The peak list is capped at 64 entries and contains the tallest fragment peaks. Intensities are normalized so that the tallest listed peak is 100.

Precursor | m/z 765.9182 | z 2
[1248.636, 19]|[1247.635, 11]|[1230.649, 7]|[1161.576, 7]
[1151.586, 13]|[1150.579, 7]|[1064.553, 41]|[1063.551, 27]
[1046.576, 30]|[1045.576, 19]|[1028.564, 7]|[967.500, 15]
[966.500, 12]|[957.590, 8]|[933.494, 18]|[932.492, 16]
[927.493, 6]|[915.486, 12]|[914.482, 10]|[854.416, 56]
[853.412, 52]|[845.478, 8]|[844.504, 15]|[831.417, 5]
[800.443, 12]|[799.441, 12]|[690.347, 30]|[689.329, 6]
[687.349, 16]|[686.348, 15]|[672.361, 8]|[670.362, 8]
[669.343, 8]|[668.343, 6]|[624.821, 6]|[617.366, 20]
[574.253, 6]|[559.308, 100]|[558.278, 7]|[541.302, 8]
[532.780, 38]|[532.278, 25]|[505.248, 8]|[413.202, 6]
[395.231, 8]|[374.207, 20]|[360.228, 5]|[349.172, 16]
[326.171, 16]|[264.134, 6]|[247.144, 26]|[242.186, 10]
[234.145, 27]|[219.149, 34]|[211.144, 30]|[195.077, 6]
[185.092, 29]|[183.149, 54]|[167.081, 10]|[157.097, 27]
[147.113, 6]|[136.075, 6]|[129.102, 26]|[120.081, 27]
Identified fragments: 120.081 F immonium, 574.253 b5+, 844.504 y7+, 957.590 y8+
Peptide call: MGFTHIWLTGVLR, 0.60
Probable second peptide in the scan: FVLKEPMSLPSPIYMPIDSK, charge 3, m/z 764.74; its peaks: 147.113 y1+, 234.145 y2+, 247.144 b2+, 349.172 y3+, 360.228 b3+, 559.308 y5+, 617.366 b5+, 690.347 y6+, 853.412 y7+, 932.492 b8+, 966.500 y8+, 1045.576 b9+, 1063.551 y9+, 1150.579 y10+, 1247.635 y11+

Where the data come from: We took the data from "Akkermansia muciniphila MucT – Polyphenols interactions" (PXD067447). Biological source: Akkermansia muciniphila ATCC BAA-835. Conditions of this sample: strain: MucT (ATCC BAA-835); material: cells; medium: basal medium; treatment: vehicle control; time: 12 h. Proteolytic enzyme: trypsin. The instrument in this experiment was Orbitrap Exploris 480; ions were fragmented by HCD.